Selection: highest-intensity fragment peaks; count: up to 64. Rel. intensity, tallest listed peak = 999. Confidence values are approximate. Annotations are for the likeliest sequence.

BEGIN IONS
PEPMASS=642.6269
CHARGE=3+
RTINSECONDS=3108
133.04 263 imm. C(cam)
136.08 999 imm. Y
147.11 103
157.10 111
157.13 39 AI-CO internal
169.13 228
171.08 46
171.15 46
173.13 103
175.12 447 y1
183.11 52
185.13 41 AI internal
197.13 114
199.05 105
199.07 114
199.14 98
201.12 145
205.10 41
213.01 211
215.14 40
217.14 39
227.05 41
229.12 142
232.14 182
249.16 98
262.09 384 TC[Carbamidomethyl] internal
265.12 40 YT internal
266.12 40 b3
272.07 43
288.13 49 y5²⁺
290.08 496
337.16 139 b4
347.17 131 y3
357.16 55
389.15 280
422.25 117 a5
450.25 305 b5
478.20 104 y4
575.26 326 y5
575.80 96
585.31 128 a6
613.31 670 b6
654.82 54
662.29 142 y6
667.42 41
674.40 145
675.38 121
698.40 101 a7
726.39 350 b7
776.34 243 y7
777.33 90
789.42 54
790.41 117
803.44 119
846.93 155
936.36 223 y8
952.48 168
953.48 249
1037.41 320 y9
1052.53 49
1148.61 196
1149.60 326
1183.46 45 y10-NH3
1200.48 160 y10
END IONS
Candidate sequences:
* HGAAIYIYTC[Carbamidomethyl]NSPMGDR - confident
Precursor mass error: +1.5 ppm | Explained intensity: 54% | Bonds covered: 13 of 16 | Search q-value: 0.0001 | Source protein: Homogentisate 1,2-dioxygenase (DPMN_052066, A0A9D4CKA8) | Location: 54-70 | Species: Dreissena polymorpha | Measured neutral mass: 1924.859 Da

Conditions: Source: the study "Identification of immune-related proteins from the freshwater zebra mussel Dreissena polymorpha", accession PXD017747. organism=Dreissena polymorpha. The sample was digested using trypsin. The instrument in this experiment was Q Exactive HF.